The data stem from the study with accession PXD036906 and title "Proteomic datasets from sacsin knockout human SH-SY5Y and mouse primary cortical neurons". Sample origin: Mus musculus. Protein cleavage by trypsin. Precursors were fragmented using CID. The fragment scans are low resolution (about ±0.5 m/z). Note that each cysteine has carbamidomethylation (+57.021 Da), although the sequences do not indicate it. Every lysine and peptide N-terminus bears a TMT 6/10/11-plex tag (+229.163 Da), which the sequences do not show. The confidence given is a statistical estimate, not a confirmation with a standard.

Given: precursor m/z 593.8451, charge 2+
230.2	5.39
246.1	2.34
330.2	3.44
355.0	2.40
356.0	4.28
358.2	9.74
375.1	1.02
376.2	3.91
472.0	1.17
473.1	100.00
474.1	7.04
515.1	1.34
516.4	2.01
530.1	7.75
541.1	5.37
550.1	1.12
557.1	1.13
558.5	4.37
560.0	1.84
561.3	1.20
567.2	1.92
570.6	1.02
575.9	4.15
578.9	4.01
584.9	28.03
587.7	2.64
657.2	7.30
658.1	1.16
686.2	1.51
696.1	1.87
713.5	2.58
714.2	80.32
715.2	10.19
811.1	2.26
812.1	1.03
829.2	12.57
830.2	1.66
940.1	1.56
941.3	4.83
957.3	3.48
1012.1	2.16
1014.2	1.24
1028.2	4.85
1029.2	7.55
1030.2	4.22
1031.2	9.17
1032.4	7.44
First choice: QDGPSPK 0.95
Modifications: only the fixed ones
Formula: C46[13C]8H89N11[15N]2O16
Calculated monoisotopic mass: 1185.6759 Da
Share of listed intensity explained: 70%
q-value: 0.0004
Protein match: Netrin receptor UNC5A (Unc5a, Q8K1S4)
Location: 441-447
Taxon: Mus musculus
Residues whose order the peaks leave open: P4-P6
Peak labels: 376.2 y(1) +K; 657.2 y(4) +PSP; 714.2 y(5) +G; 829.2 y(6) +D; 530.1 b(3) +QDG; 330.2 a(1); 358.2 b(1) or y(1)-H2O; 473.1 y(2) or b(2); 584.9 p-H2O(2+); 658.1 y(4) 13C; 715.2 y(5) 13C; 830.2 y(6) 13C